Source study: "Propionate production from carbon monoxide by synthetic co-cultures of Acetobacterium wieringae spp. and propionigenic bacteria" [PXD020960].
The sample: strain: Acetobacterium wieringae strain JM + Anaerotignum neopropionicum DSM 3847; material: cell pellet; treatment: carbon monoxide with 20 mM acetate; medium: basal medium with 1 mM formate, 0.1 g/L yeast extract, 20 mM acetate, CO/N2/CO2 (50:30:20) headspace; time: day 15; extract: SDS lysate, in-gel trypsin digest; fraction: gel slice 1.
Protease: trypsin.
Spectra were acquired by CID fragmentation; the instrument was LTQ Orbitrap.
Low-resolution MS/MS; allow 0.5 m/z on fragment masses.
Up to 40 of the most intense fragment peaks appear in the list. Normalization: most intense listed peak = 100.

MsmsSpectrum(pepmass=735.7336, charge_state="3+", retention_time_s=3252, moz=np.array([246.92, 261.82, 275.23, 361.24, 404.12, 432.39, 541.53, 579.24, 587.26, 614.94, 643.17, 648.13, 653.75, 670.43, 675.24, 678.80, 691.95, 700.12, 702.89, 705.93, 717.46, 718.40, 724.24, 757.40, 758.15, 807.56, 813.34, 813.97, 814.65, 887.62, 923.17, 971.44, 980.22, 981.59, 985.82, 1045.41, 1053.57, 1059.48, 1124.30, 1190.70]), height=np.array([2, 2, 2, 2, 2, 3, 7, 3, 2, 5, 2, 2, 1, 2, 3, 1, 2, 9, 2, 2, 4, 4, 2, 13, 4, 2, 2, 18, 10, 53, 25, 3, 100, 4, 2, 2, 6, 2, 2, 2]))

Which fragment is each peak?
432.39: b4, 541.53: y10++, 579.24: b5, 614.94: y11++, 675.24: b6-NH3, 700.12: y13++, 702.89: y19+++, 757.40: y14++, 807.56: b7, 813.97: y15++, 887.62: y16++, 923.17: y17++, 980.22: y18++, 1053.57: y19++

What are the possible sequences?
VFNAFLDGLFGPVNLNPDKK
Match confidence: very high, 99%

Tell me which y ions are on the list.
y10, y11, y13, y14, y15, y16, y17, y18 and y19.

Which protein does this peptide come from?
Uncharacterized protein (FXB42_01100, A0A5D0WVC3, Acetobacterium wieringae), residues 341 to 360; it is shared, with other genes numbering 2.